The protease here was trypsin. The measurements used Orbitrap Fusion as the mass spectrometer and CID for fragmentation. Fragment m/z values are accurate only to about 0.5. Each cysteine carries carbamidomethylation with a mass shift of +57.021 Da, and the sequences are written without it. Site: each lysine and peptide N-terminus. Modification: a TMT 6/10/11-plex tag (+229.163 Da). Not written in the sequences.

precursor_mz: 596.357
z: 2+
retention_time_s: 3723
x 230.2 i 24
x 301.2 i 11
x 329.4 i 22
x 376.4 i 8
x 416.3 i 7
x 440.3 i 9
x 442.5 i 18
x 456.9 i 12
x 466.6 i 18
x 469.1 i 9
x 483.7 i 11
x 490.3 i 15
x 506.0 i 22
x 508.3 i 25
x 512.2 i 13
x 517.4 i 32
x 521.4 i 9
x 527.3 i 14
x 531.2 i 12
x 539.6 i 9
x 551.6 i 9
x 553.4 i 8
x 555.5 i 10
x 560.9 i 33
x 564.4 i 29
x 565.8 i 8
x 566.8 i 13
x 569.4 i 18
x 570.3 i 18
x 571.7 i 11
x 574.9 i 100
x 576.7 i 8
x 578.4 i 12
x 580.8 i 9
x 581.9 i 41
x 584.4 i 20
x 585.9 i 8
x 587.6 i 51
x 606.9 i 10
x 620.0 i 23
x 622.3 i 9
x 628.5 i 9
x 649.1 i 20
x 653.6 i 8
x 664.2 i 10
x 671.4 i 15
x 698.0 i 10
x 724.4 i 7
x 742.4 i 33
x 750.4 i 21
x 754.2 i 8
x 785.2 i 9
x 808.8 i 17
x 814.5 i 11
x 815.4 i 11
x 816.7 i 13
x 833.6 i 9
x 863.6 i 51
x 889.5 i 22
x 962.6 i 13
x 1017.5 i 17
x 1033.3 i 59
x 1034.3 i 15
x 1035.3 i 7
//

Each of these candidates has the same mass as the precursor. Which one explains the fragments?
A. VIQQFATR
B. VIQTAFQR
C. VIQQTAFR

It's B: VIQTAFQR.

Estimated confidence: 0.99
What each peak is: 521.4 y4; 622.3 y5; 750.4 y6; 863.6 y7; 329.4 b1; 570.3 b3; 671.4 b4; 742.4 b5; 889.5 b6; 1017.5 b7; 553.4 b3-NH3; 653.6 b4-H2O; 724.4 b5-H2O; 301.2 a1; 587.6 precursor-H2O^2